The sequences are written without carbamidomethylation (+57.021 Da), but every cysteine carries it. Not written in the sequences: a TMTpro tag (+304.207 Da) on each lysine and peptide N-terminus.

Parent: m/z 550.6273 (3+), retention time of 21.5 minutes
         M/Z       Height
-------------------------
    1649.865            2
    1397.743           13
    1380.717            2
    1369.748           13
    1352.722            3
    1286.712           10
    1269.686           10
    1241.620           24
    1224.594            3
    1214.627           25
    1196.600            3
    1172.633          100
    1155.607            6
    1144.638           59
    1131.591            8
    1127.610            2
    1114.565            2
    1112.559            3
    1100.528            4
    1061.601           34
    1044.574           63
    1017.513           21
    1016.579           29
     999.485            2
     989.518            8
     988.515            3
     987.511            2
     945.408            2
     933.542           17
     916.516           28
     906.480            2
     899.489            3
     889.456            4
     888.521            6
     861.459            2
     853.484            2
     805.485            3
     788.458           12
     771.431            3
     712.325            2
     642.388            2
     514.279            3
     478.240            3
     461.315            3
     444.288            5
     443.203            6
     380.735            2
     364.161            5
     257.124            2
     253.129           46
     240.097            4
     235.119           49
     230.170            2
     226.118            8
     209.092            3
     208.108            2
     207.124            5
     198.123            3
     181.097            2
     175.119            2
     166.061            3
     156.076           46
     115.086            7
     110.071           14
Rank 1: RPTEQQQPQPH
Assignment confidence: confident
PTMs: only the fixed ones
Elemental formula: C64[13C]7H113N21[15N]2O22
Bond coverage: 8 of 10
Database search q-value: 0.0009
Protein match: LIM and SH3 domain protein 1 (Lasp1, Q61792)
Location: 154-164
Measured neutral mass: 1648.860 Da
Cleavage: one end was not made by the enzyme
Order not fixed by the main ion series: P2-E4
Peaks accounted for: 156.076 = y1; 253.129 = y2; 478.240 = y4; 461.315 = b1; 788.458 = b4; 916.516 = b5; 1044.574 = b6; 1172.633 = b7; 1269.686 = b8; 1397.743 = b9; 235.119 = y2-H2O; 364.161 = y3-NH3; 642.388 = b3-NH3; 771.431 = b4-NH3; 899.489 = b5-NH3; 514.279 = b6-NH3++; 1155.607 = b7-NH3; 1380.717 = b9-NH3; 888.521 = a5; 1016.579 = a6; 1144.638 = a7; 1369.748 = a9; 1649.865 = p; 198.123 = int QP-CO; 226.118 = int QP; 257.124 = int QQ; 712.325 = int PTEQQQ; 110.071 = immonium H

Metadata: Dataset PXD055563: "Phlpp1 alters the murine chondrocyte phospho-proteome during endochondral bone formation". Species: Mus musculus. Recorded for this sample: material: chondrocytes; extract: total protein (unenriched); fraction: 02. The protease used was trypsin. The instrument was Orbitrap Fusion Lumos.